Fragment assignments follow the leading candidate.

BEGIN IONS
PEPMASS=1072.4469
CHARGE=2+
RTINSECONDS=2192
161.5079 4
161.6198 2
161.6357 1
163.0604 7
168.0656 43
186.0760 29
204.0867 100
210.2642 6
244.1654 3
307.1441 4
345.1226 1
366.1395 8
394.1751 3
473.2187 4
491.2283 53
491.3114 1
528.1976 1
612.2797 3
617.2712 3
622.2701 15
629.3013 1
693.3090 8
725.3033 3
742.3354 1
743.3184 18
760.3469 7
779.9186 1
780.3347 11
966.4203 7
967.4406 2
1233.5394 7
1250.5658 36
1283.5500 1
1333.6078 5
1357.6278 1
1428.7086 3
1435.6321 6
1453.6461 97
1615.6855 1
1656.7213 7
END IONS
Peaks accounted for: y(2) +C(+57.02)K (307.1441) | y(3) +S (394.1751) | y(4) +P (491.2283) | y(5) +M (622.2701) | y(6) +A (693.3090) | y(7) +S (780.3347) | y(8) +W (966.4203) | b(6) (629.3013) | b(7) +M (760.3469) | y(4)-H2O (473.2187) | b(6)-NH3 (612.2797) | b(7)-H2O (742.3354) | b(7)-NH3 (743.3184) | HexNAc-2H2O oxonium (168.0656) | HexNAc-H2O oxonium (186.0760) | HexNAc oxonium (204.0867) | HexHexNAc oxonium (366.1395) | Hex2HexNAc oxonium (528.1976) | Y0 (1250.5658) | Y1 (1453.6461) | Y2 (1656.7213) | internal PSC(+57.02) (345.1226)
Match: LGN(+892.32)WSAMPSC(+57.02)K isolated at M+1
Posterior probability: 0.90
Modifications: an N-glycan of composition HexNAc2Hex3 on N3 and carbamidomethylation on C10; Elemental formula: C87H139N17O41S2; Monoisotopic mass: 2141.8756 Da; Observed mass: 2142.879 Da (M+1 peak)

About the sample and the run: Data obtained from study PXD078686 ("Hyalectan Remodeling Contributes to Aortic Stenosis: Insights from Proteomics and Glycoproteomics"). This one is from Homo sapiens. Human aortic valve leaflets from heart transplant donors (controls) and from patients with calcific aortic valve disease, the latter split into noncalcified and calcified regions, were profiled by extracellular matrix proteomics to study hyalectan remodelling. This dataset holds the guanidine hydrochloride (core matrisome) extracts. Sample conditions: material: aortic valve leaflet; extract: 4 M guanidine hydrochloride extract (core matrisome), deglycosylated. The proteins had been digested by trypsin. Precursors were fragmented using HCD; instrument: Q Exactive HF.